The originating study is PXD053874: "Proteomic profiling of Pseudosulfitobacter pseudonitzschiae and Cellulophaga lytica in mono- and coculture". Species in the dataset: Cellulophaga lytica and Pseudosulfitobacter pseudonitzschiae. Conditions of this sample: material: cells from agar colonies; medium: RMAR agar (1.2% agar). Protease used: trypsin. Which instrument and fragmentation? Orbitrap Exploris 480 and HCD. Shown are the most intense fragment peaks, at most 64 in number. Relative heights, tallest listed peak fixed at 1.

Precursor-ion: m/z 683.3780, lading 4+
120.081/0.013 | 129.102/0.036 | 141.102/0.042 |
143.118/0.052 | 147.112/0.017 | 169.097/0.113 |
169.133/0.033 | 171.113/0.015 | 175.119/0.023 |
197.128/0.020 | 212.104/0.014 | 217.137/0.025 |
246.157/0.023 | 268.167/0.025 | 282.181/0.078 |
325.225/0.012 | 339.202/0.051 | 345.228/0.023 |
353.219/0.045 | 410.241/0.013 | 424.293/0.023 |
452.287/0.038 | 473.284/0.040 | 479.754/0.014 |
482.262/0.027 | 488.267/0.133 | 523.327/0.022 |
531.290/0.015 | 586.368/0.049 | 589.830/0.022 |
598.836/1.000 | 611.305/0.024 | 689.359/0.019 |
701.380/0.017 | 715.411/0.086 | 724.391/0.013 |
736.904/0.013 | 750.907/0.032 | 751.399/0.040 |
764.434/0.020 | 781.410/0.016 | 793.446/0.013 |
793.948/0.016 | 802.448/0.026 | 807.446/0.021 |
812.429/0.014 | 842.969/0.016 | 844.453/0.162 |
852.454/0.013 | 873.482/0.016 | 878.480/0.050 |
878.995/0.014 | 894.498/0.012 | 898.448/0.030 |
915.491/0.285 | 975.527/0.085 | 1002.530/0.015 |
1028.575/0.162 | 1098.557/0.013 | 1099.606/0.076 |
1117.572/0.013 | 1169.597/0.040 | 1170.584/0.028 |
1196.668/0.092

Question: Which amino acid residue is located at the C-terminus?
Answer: Lysine, symbol K.

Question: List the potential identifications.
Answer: KIGFDQIAEDKVGVLAAPNYNNLLK, probability 99%

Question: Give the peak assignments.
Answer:
| m/z | ion |
|---|---|
| 488.267 | y8(2+) |
| 975.527 | y8 |
| 282.181 | b3-NH3 |
| 878.480 | y7 |
| 141.102 | b3-H2O(2+) |
| 129.102 | y1-H2O |
| 750.907 | b14(2+) |
| 1170.584 | b22-H2O(2+) |
| 802.448 | b7 |
| 807.446 | b15(2+) |
| 764.434 | y6 |
| 689.359 | b6 |
| 147.112 | y1 |
| 701.380 | b13(2+) |
| 842.969 | b16(2+) |
| 873.482 | b8 |
| 1002.530 | b9 |
| 479.754 | y8-NH3(2+) |
| 1117.572 | b10 |
| 120.081 | imm. F |

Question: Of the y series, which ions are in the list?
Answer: y1, y6, y7 and y8.

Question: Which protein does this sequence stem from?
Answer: starch synthase (Celly_1050, F0RES4, Cellulophaga lytica), residues 191 to 215.